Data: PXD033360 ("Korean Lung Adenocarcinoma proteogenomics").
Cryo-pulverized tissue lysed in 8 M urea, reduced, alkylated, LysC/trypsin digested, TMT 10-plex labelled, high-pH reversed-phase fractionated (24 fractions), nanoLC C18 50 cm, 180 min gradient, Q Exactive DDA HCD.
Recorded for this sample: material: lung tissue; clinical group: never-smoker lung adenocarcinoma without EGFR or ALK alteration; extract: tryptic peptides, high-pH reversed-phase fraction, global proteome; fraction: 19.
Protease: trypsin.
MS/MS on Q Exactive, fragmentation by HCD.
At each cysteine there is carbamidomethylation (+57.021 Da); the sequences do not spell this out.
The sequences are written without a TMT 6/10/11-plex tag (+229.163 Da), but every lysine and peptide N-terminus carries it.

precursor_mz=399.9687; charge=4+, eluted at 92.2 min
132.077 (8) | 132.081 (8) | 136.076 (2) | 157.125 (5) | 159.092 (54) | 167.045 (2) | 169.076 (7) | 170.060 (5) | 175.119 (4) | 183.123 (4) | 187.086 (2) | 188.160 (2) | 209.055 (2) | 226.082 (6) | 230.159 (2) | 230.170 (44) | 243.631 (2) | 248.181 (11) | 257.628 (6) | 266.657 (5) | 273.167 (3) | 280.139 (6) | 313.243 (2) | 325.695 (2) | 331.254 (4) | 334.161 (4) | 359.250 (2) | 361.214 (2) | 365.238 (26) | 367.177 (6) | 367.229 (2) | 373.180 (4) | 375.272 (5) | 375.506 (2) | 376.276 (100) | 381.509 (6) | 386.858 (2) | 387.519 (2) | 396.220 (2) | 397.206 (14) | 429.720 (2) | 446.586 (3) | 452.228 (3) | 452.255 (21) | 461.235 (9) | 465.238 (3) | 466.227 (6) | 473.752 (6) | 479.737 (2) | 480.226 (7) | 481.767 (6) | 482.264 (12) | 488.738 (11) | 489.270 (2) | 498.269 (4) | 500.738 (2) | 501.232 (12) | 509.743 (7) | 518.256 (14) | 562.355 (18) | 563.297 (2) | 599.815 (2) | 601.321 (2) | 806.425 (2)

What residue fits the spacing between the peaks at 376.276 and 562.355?
The difference is 186.079, which corresponds to tryptophan (W), residue mass 186.079.

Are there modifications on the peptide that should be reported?
No modification to report.

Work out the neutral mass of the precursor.
1595.846 Da, from (m/z − 1.00728) × 4.

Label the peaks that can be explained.
376.276: y1
159.092: W immonium
230.170: tag ion
562.355: y2
518.256: b6^2
509.743: b6-NH3^2
481.767: y5^2
452.228: b5-NH3^2
273.167: y2-NH3^2
359.250: y1-NH3
396.220: b4^2
806.425: y4
563.297: y6^2
136.076: Y immonium

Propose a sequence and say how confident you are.
NQYREDWK
Assignment confidence: 98%

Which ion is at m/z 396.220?
m/z: 396.220 | Ion: b4^2 | Description: the first 4 residues (NQYR), charge 2+

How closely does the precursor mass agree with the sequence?
Calculated m/z: 399.9688; error: -0.3 ppm.

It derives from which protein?
DNA topoisomerase 1 (TOP1, P11387), residues 459 to 466.

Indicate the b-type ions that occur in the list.
b4 and b6.